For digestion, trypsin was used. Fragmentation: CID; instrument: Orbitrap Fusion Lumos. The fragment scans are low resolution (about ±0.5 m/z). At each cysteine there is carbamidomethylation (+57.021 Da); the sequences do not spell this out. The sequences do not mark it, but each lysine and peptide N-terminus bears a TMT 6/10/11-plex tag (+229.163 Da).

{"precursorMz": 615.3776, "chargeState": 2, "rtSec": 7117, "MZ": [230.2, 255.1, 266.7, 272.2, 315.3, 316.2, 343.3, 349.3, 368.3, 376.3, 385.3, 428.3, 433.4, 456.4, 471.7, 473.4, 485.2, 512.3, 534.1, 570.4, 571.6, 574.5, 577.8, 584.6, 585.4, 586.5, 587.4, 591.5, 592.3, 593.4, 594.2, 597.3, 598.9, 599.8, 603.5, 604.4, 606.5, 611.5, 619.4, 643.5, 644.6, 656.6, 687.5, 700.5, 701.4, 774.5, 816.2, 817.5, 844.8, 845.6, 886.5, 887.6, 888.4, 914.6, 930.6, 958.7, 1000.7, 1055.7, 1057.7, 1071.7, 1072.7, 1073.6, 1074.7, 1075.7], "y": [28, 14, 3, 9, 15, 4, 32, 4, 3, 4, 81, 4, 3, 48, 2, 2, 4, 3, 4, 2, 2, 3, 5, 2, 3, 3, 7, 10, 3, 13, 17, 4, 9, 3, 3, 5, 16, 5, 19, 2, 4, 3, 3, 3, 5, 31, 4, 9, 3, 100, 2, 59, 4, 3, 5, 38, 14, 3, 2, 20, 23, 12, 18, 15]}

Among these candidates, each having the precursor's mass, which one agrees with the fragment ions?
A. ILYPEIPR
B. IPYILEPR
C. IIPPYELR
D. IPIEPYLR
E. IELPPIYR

A, peptide ILYPEIPR. b and y ion matches: 11 for A, 6 for B, 5 for C, 3 for D and 4 for E.

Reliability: confident
Peaks accounted for: 255.1 (y2-NH3) | 272.2 (y2) | 315.3 (a1) | 343.3 (b1) | 368.3 (y3-NH3) | 385.3 (y3) | 428.3 (a2) | 456.4 (b2) | 591.5 (a3) | 593.4 (y5-H2O) | 606.5 (precursor-H2O^2) | 611.5 (y5) | 619.4 (b3) | 774.5 (y6) | 817.5 (a5) | 845.6 (b5) | 887.6 (y7) | 888.4 (y7 M+1) | 930.6 (a6) | 958.7 (b6) | 1055.7 (b7)